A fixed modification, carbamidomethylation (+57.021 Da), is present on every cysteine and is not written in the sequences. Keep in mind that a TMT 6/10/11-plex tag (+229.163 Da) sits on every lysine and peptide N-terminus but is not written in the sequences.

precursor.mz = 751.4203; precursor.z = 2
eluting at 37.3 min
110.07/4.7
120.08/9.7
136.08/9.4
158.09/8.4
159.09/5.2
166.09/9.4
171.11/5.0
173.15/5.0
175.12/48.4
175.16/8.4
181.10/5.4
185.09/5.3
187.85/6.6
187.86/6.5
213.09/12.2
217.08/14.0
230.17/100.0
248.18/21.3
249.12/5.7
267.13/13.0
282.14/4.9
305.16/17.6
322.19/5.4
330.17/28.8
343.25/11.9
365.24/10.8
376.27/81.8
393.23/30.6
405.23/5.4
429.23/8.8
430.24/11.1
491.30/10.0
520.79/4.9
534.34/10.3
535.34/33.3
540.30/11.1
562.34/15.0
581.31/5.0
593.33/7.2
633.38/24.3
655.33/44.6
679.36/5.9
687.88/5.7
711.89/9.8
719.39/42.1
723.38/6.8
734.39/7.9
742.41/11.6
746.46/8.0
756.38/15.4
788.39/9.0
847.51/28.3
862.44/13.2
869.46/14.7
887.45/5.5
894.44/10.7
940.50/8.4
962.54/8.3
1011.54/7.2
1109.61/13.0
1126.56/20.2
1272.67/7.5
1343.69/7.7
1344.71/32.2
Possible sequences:
- YFDTIAADK (0.99)
Chemical formula: C64[13C]8H110N12[15N]2O20
Calculated monoisotopic mass: 1500.8230 Da
Intensity explained: 52%
Backbone bonds with an ion: 8 of 8
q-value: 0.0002
Marked peaks:
mz,ion
376.27,y1+
491.30,y2+
562.34,y3+
633.38,y4+
746.46,y5+
847.51,y6+
962.54,y7+
1109.61,y8+
393.23,b1+
540.30,b2+
655.33,b3+
756.38,b4+
869.46,b5+
940.50,b6+
1011.54,b7+
1126.56,b8+
365.24,a1+
742.41,p-H2O++
330.17,int DTI
120.08,imm. F
136.08,imm. Y
230.17,intact tag

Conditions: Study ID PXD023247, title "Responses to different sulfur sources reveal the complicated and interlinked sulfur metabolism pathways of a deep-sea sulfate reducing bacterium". Species of origin: Oceanidesulfovibrio marinus. The sample: run type: fraction series; strain: CS1; material: cells. The enzyme used for digestion was trypsin. Data were collected with HCD fragmentation on Q Exactive Plus.